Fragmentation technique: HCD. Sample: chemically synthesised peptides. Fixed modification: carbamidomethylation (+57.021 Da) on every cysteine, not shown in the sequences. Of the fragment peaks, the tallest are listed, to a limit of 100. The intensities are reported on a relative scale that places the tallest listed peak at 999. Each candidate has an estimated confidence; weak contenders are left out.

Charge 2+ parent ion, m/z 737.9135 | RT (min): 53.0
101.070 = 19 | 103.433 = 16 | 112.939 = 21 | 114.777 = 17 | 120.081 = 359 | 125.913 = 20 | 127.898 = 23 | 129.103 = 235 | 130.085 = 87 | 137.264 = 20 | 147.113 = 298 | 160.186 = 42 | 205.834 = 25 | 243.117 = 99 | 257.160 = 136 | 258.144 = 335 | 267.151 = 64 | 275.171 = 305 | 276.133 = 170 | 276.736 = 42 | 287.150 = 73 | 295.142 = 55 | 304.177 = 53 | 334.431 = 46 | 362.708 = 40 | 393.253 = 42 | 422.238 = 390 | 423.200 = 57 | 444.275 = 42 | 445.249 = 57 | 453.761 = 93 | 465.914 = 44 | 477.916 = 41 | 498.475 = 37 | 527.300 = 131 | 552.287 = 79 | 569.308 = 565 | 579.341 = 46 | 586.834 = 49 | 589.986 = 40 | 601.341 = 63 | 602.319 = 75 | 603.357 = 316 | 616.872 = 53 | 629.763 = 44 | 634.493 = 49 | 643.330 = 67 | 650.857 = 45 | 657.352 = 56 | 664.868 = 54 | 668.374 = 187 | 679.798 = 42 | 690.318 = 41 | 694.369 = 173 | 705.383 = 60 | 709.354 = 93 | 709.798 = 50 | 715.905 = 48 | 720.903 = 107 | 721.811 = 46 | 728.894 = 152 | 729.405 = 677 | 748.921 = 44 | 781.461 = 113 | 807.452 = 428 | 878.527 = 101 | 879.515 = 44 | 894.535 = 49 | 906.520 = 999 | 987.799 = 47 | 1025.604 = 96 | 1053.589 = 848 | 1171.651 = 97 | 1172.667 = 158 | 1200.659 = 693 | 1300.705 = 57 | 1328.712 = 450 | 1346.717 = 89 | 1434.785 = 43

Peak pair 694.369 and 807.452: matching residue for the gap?
A difference of 113.083 is observed; it matches leucine or isoleucine (L/I), residue mass 113.084.

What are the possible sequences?
FRNYLLVFFQK
Posterior probability: 99%
Lower-ranked matches: n/a

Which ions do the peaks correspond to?
101.07 = Q immonium, 120.08 = F immonium, 129.10 = y1-H2O, 130.09 = y1-NH3, 147.11 = y1, 257.16 = y2-H2O, 258.14 = y2-NH3, 267.15 = int(FF-CO), 275.17 = y2, 276.13 = int(FQ), 287.15 = b2-NH3, 295.14 = int(FF), 304.18 = b2, 422.24 = y3, 423.20 = int(FFQ), 445.25 = b7-NH3++, 453.76 = b7++, 527.30 = b8++, 552.29 = y4-NH3, 569.31 = y4, 664.87 = b10++, 668.37 = y5, 694.37 = b5, 729.41 = parent-NH3++, 781.46 = y6, 807.45 = b6, 878.53 = a7, 894.54 = y7, 906.52 = b7, 1053.59 = b8, 1171.65 = y9, 1172.67 = a9, 1200.66 = b9, 1328.71 = b10

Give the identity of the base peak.
m/z 906.520 corresponds to b7, i.e. the first 7 residues (FRNYLLV), charge 1+.

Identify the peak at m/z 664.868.
m/z 664.868: b10++, the first 10 residues (FRNYLLVFFQ), charge 2+.